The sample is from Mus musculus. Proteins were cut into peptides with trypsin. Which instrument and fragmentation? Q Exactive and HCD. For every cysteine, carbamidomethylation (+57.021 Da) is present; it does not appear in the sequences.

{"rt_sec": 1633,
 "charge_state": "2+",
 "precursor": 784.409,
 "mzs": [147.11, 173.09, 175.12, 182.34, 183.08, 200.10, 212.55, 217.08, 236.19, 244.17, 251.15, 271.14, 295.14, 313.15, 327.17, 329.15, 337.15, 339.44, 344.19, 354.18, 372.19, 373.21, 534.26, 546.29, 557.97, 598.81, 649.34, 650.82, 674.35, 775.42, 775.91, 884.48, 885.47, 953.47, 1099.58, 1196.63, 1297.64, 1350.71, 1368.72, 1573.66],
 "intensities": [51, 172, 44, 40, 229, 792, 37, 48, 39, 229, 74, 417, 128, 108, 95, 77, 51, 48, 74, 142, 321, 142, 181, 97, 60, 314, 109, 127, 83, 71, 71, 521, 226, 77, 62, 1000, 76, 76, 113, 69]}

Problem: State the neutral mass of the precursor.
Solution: Using (m/z − 1.00728) × 2, the mass is 1566.803 Da.

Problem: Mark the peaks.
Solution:
y1 +K: 147.11
y2 +P: 244.17
y5 +SSQ: 546.29
y6 +Q: 674.35
y8 +PL: 884.48
y10 +SQ: 1099.58
y11 +P: 1196.63
y11²⁺: 598.81
y12²⁺ +T: 649.34
y13 +A: 1368.72
b2 +AQ: 200.10
b3 +A: 271.14
b4 +T: 372.19
y13-H2O: 1350.71
b2-NH3: 183.08
b4-H2O: 354.18
a4: 344.19
internal-AT: 173.09
internal-PSQ-H2O: 295.14
internal-PSQ: 313.15

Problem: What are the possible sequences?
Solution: AQATPSQPLQSSQPK
Assignment confidence: high
Other possibilities: none in contention

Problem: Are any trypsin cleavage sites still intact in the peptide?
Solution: None.

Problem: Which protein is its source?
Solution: AP2-associated protein kinase 1 (Aak1, Q3UHJ0), residues 420 to 434.